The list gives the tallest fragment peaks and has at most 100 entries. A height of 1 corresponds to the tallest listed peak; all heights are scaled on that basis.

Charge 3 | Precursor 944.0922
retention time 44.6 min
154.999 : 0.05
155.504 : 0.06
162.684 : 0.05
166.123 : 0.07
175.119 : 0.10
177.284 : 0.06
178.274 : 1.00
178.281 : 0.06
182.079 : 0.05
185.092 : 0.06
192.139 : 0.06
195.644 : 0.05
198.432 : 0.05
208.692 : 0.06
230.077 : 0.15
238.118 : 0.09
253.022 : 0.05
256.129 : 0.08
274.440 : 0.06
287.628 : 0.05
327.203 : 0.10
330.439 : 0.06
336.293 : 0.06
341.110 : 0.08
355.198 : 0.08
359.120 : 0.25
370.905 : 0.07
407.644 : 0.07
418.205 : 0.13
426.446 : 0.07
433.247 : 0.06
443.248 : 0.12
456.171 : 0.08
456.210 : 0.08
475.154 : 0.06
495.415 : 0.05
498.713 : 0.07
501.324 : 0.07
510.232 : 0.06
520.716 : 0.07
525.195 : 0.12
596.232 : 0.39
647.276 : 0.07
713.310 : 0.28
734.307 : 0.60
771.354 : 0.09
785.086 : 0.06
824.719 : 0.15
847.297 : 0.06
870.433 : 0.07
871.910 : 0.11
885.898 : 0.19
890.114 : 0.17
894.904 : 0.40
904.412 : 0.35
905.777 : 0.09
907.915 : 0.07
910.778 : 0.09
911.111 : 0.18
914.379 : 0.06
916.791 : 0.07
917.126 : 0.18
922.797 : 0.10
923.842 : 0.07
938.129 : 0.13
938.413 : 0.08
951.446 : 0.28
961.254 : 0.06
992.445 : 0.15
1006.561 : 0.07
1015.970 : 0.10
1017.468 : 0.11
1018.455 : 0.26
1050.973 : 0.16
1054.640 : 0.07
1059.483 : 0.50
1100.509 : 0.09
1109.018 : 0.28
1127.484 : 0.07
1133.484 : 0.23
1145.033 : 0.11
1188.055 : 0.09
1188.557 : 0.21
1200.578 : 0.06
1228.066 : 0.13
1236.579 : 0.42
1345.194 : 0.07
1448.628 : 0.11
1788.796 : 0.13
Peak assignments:
mz,ion
734.307,y6
1059.483,y19++
1236.579,y23++
894.904,y16++
596.232,b6-H2O
904.412,y8
951.446,y17++
713.310,b7
1109.018,y20++
1018.455,y9
359.120,b3
1133.484,y10
1188.557,y22++ 13C
885.898,y16-H2O++
1050.973,y19-NH3++
824.719,y23+++
230.077,ND internal
992.445,b19++
418.205,y3
1228.066,y23-NH3++
1788.796,y16
525.195,b5-H2O
1448.628,y13
1015.970,y18++
175.119,y1
238.118,PSA-H2O internal
1188.055,y22++
1100.509,y20-NH3++
355.198,PSAV internal
938.413,precursor-NH3+++
341.110,b3-H2O
456.171,b4
456.210,PDKD internal
256.129,PSA internal
647.276,y5
185.092,PS internal
Candidate peptides: {"[+42.0106]-SNDPSAVSELPDKDSLDNGISNDNER": "99%"}
Share of listed intensity explained: 58%; Backbone bonds with an ion: 16 of 25; From protein: Serine/threonine-protein kinase STE20 (STE20, Q03497); Order taken from the database: S1-D3, S5-A6, P11-K13, D14-L16, N22-D23, N24-E25

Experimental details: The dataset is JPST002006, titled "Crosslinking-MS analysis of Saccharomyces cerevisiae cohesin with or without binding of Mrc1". The specimen is from Saccharomyces cerevisiae. Recorded for this sample: material: purified proteins (cohesin, Tof1-Csm3, Chl1); treatment: with Mrc1; extract: size exclusion chromatography crosslink enrichment; fraction: SEC fraction 7. Digestion protease: trypsin. Acquisition was done on Orbitrap Fusion Lumos.